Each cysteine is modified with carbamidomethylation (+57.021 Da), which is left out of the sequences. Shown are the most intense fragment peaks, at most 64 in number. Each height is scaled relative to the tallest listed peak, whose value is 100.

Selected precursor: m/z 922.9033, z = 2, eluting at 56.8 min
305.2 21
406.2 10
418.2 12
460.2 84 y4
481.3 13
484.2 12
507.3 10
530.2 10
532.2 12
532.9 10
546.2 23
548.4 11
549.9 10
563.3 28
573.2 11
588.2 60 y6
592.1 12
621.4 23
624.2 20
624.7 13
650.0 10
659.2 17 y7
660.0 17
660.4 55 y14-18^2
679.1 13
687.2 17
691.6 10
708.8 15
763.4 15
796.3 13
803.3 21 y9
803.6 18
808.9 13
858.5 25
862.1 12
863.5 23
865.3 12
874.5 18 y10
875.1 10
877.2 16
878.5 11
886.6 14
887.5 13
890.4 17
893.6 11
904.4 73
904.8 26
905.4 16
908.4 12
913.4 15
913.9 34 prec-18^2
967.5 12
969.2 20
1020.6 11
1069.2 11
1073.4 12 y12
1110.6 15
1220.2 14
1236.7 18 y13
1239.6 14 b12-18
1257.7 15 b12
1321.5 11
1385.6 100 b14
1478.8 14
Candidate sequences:
1) CIM[Oxidation]STYQAASGAGAPGMR [0.90]
Precursor mass error: -5.1 ppm; Matched intensity: 35%; Cleavages seen: 7 of 17; Observed mass: 1843.792 Da

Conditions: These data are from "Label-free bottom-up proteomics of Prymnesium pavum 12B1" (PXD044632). The sample was obtained from Prymnesium parvum. Conditions of this sample: strain: 12B1; material: lyophilized cell pellet; extract: tryptic peptides (urea/SDS lysate). Enzyme: trypsin. Spectra were acquired by CID fragmentation; the instrument was Orbitrap Fusion. Fragment m/z values are accurate only to about 0.5.